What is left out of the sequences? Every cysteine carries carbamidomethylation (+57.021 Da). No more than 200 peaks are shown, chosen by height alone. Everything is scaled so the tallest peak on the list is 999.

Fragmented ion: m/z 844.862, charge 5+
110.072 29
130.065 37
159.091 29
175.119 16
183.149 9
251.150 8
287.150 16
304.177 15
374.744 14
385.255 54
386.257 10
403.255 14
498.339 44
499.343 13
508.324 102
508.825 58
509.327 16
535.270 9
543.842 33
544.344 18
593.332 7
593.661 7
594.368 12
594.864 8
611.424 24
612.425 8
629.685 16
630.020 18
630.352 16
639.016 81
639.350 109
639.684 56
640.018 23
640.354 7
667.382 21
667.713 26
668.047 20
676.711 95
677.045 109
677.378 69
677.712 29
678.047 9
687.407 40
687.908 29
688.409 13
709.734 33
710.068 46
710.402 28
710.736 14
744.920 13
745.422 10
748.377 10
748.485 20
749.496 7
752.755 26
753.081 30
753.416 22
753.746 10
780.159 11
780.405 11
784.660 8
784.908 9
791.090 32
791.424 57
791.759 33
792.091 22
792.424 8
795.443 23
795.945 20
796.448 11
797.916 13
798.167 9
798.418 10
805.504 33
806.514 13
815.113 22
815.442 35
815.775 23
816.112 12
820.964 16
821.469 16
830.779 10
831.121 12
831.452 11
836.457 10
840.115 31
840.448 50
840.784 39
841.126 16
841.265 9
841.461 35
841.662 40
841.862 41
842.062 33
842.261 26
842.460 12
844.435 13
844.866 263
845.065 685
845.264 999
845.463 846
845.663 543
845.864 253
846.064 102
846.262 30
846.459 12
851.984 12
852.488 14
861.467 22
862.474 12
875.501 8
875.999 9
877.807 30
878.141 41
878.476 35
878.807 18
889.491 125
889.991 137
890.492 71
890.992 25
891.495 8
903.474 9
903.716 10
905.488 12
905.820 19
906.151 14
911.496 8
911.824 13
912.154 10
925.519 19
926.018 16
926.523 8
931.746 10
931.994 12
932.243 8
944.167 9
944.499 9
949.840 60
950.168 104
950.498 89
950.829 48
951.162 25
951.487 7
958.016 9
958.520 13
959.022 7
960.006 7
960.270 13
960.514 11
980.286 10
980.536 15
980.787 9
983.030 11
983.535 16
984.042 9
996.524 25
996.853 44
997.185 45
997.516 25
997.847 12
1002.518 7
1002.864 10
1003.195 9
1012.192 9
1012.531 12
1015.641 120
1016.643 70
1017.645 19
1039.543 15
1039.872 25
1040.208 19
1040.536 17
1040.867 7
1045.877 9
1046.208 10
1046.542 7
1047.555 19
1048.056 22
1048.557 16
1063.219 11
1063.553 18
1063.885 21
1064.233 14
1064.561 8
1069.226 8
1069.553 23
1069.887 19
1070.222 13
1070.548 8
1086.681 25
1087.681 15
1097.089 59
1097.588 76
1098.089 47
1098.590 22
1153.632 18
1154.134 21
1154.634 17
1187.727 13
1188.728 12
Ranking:
* FRPAHWPLPRPTAIHHIVEDFLTDWTAPIGHILPLR, probability 99%
Monoisotopic mass: 4219.2748 Da
Intensity explained: 75%
Bonds covered: 22 of 35
Protein: FAD-dependent oxidoreductase domain-containing protein 2 (FOXRED2, Q8IWF2)
Protein positions: 547-582
Protein's organism: Homo sapiens
Measured neutral mass: 4219.274 Da
Peaks accounted for: {"845.264": "precursor^5 M+2", "845.463": "precursor^5 M+3", "845.065": "precursor^5 M+1", "844.866": "precursor^5", "889.991": "b15++ M+1", "889.491": "b15++", "1015.641": "y9", "639.350": "b16+++ M+1", "677.045": "b17+++ M+1", "950.168": "b24+++ M+1", "508.324": "y9++", "676.711": "b17+++", "950.498": "b24+++ M+2", "639.016": "b16+++", "1097.588": "y19++ M+1", "890.492": "b15++ M+2", "1016.643": "y9 M+1", "677.378": "b17+++ M+2", "949.840": "b24+++", "1097.089": "y19++", "508.825": "y9++ M+1", "791.424": "b20+++ M+1", "639.684": "b16+++ M+2", "385.255": "y3", "840.448": "b21+++ M+1", "950.829": "b24+++ M+3", "1098.089": "y19++ M+2", "710.068": "b18+++ M+1", "498.339": "y4", "878.141": "b22+++ M+1", "841.862": "precursor-H2O^5 M+3", "841.662": "precursor-H2O^5 M+2", "687.407": "y12++", "840.784": "b21+++ M+2", "815.442": "y35^5", "878.476": "b22+++ M+2", "841.461": "precursor-H2O^5 M+1", "709.734": "b18+++", "805.504": "y7", "791.759": "b20+++ M+2", "543.842": "y10++", "791.090": "b20+++", "840.115": "b21+++", "877.807": "b22+++", "677.712": "b17+++ M+3", "110.072": "immonium H", "687.908": "y12++ M+1", "159.091": "immonium W", "710.402": "b18+++ M+2", "752.755": "b19+++", "890.992": "b15++ M+3", "1086.681": "y10", "611.424": "y5", "795.443": "y14++", "640.018": "b16+++ M+3", "1069.553": "b27+++ M+1", "1098.590": "y19++ M+3", "792.091": "b20+++ M+3", "815.113": "y21+++", "1048.056": "y18++ M+1", "1154.134": "y20++ M+1", "748.485": "y6", "795.945": "y14++ M+1", "1069.887": "b27+++ M+2", "1047.555": "y18++", "1017.645": "y9 M+2", "925.519": "y16++", "1153.632": "y20++", "544.344": "y10++ M+1", "878.807": "b22+++ M+3", "1154.634": "y20++ M+2", "820.964": "b14++", "1048.557": "y18++ M+2", "175.119": "y1", "926.018": "y16++ M+1", "821.469": "b14++ M+1", "841.126": "b21+++ M+3", "983.535": "y17++ M+1", "287.150": "b2-NH3", "509.327": "y9++ M+2", "1087.681": "y10 M+1", "304.177": "b2", "852.488": "y15++ M+1", "710.736": "b18+++ M+3", "374.744": "y6++", "403.255": "y7++", "958.520": "b16++ M+1", "1070.222": "b27+++ M+3", "911.824": "b23+++ M+1", "688.409": "y12++ M+2", "806.514": "y7 M+1", "1187.727": "y11", "744.920": "y13++", "499.343": "y4 M+1", "851.984": "y15++", "594.368": "y11++", "1188.728": "y11 M+1", "983.030": "y17++", "796.448": "y14++ M+2", "745.422": "y13++ M+1", "912.154": "b23+++ M+2", "386.257": "y3 M+1", "841.265": "precursor-H2O^5", "984.042": "y17++ M+2", "958.016": "b16++", "926.523": "y16++ M+2", "251.150": "internal IH", "612.425": "y5 M+1", "911.496": "b23+++", "1069.226": "b27+++", "593.332": "b15+++", "959.022": "b16++ M+2"}

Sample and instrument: Sampled organism(s): Homo sapiens. The sample was digested using trypsin. Dissociation method: HCD.